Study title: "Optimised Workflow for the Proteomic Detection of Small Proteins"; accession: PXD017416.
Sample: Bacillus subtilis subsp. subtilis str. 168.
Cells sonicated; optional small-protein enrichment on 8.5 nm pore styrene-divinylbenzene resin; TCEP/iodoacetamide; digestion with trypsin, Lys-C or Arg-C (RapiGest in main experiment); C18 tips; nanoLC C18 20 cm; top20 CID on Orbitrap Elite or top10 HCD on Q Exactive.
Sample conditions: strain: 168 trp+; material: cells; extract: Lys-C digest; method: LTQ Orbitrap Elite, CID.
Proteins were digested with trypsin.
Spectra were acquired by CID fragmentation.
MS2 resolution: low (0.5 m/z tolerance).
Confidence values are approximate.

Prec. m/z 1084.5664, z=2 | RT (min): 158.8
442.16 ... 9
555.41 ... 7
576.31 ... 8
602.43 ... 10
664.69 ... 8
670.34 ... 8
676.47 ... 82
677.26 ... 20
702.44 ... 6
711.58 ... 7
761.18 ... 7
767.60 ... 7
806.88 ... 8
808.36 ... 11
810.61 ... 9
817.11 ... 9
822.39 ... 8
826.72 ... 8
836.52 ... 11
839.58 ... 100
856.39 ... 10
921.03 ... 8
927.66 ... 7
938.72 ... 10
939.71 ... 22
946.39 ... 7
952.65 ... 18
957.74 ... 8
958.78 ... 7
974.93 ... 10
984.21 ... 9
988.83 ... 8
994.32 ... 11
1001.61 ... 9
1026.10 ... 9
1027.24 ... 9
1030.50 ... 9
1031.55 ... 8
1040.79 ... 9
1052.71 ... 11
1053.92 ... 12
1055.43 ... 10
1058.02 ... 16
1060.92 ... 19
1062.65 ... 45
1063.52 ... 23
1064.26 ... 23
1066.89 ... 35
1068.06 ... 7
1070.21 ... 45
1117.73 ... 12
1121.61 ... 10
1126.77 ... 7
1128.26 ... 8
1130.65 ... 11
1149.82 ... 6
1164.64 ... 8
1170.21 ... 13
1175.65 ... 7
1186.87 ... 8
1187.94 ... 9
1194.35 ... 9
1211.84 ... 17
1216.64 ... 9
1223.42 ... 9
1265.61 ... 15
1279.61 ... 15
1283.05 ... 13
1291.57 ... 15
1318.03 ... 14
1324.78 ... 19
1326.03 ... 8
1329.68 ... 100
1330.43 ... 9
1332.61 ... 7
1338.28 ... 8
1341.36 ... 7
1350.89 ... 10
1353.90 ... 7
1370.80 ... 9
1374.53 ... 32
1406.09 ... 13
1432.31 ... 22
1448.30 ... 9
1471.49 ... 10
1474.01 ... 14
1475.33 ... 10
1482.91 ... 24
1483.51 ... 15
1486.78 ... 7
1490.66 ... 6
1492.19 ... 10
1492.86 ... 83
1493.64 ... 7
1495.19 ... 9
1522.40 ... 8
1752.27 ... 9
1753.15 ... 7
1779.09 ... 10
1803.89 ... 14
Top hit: (carb)-VGELIDSSIMQLYPLTFAK, 0.90
Chemical formula: C99H158N22O30S
Monoisotopic mass: 2167.1235 Da
Mass error: -2.4 ppm
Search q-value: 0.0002
Protein's organism: Bacillus subtilis
Residues whose order the peaks leave open: V1-I5, M10-Q11, P14-T16, F17-K19
Matched peaks: {"555.41": "b5", "670.34": "b6", "676.47": "y6", "839.58": "y7", "952.65": "y8", "957.74": "b9", "1062.65": "y9-H2O", "1063.52": "y9-H2O isotope", "1211.84": "y10", "1216.64": "b11", "1324.78": "y11", "1329.68": "b12", "1492.86": "b13", "1803.89": "b16"}